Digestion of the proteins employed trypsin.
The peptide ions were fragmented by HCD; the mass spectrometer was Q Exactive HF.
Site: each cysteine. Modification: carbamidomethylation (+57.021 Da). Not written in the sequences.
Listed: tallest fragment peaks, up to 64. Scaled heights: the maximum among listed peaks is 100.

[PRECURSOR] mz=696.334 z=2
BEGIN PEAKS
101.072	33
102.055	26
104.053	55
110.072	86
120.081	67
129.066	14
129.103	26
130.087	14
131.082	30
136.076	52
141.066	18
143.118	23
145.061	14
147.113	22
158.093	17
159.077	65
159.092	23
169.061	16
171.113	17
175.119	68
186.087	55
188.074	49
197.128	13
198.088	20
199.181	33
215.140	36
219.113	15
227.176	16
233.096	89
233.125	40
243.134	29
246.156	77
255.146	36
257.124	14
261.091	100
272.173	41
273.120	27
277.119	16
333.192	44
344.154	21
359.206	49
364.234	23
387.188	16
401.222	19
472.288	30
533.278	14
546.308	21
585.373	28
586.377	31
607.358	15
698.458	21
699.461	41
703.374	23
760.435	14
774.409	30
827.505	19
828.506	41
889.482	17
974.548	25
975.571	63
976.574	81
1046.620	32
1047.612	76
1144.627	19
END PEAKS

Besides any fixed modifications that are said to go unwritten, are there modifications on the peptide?
No reportable modification.

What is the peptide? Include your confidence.
MELEETINVWK, probability 90%

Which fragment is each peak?
y(1) (147.11); y(2) (333.19); y(4) (546.31); y(6) (760.44); y(7) (889.48); b(2) (261.09); y(1)-H2O (129.10); y(1)-NH3 (130.09); a(2) (233.10); imm E (102.06); imm M (104.05); imm W (159.09)
Likely interfering peptide: ASGQAFELILSPR (2+), giving b(2) (159.08); y(1) (175.12); y(2) (272.17); y(3) (359.21); y(4) (472.29); y(5) (585.37); y(6) (698.46); y(7) (827.51)